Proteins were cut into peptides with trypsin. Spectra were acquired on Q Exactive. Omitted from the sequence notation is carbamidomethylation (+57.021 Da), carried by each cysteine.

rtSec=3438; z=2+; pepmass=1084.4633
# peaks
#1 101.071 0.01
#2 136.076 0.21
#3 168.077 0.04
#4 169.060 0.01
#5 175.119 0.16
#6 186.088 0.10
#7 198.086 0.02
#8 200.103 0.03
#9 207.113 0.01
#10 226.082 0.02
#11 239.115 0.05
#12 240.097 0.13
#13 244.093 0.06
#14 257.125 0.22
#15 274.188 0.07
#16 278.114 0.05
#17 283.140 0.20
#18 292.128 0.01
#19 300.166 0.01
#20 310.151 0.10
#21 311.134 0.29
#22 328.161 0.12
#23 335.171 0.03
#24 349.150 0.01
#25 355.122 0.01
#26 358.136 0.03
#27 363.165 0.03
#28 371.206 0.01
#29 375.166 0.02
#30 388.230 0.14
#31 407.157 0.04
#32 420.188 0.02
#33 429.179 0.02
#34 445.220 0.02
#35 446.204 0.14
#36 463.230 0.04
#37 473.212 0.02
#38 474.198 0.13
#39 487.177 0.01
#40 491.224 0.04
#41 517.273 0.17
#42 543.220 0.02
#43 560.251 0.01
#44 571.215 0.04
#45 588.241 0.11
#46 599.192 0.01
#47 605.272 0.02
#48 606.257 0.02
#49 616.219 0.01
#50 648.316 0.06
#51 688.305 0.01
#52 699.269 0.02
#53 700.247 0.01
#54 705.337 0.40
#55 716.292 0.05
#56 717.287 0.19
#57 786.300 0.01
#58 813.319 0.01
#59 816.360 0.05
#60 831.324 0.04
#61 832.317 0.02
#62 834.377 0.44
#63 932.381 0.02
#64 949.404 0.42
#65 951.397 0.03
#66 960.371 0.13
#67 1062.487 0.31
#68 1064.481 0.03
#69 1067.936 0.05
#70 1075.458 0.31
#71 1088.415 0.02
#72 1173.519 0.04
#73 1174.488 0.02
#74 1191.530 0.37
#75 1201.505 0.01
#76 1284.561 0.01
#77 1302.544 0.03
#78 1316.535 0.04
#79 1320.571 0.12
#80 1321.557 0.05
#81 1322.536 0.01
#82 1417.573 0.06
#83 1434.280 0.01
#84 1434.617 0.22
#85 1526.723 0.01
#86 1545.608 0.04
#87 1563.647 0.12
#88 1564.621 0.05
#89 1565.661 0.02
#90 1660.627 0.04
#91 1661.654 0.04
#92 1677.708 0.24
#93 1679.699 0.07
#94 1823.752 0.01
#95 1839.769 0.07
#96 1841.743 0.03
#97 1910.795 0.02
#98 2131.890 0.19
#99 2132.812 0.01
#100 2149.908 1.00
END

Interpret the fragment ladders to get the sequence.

Precursor neutral mass is 2166.912 Da (m/z 1084.4633, charge state 2+).

The y series is read from the C-terminus and starts from water plus a proton (19.018):
y1 175.119: +156.101 = R
y2 274.188: +99.069 = V
y3 388.230: +114.042 = N
y4 517.273: +129.043 = E
y5 648.316: +131.043 = M
y6 705.337: +57.021 = G
y7 834.377: +129.040 = E
y8 949.404: +115.027 = D
y9 1062.487: +113.083 = L/I
y10 1191.530: +129.043 = E
y11 1320.571: +129.041 = E
y12 1434.617: +114.046 = N
y13 1563.647: +129.030 = E
y14 1677.708: +114.061 = N
From: last y ion; to: whole peptide (MH+); difference: 490.21 = an open gap

We read the b series from the N-terminus, starting from a proton (1.007):
b2 186.088: +185.081 = a gap that may be A + N, or G + Q (this step gives no order)
b3 257.125: +71.037 = A
b4 328.161: +71.036 = A
b5 491.224: +163.063 = Y
b6 605.272: +114.048 = N

These steps get as far as <gap 185.081>AAYNENEELDEGMENVR, leaving the gaps open. I and L are not distinguished.

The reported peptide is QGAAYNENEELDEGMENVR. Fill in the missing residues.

The gap of 185.081 is QG, calculated 185.080.
The whole peptide comes to 2166.912 Da, against 2166.912 measured.

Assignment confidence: 99%
Interpreted peaks: 834.377 = y_7, 949.404 = y_8, 705.337 = y_6, 1191.530 = y_10, 1062.487 = y_9, 1075.458 = prec-H2O^2+, 311.134 = b_4-NH3, 1677.708 = y_14, 257.125 = b_3, 1434.617 = y_12, 136.076 = immonium Y, 717.287 = b_7-NH3, 517.273 = y_4, 175.119 = y_1, 388.230 = y_3, 240.097 = b_3-NH3, 960.371 = b_9-NH3, 474.198 = b_5-NH3, 328.161 = b_4, 1320.571 = y_11, 1563.647 = y_13, 588.241 = b_6-NH3, 310.151 = b_4-H2O, 186.088 = b_2, 274.188 = y_2, 244.093 = int NE, 648.316 = y_5, 278.114 = int YN, 816.360 = y_7-H2O, 239.115 = b_3-H2O, 716.292 = b_7-H2O, 1316.535 = b_12-H2O, 1173.519 = y_10-H2O, 831.324 = b_8-NH3, 168.077 = b_2-H2O, 407.157 = int YNE, 491.224 = b_5, 463.230 = a_5, 358.136 = int NEN, 200.103 = int GAA, 363.165 = int GAAY, 473.212 = b_5-H2O, 932.381 = y_8-NH3, 605.272 = b_6, 420.188 = int AAYN, 226.082 = int NE-H2O, 1201.505 = b_11-H2O, 1823.752 = y_15-NH3, 371.206 = y_3-NH3, 349.150 = int AYN, 300.166 = a_4, 101.071 = a_1, 487.177 = int NENE, 688.305 = y_6-NH3, 169.060 = b_2-NH3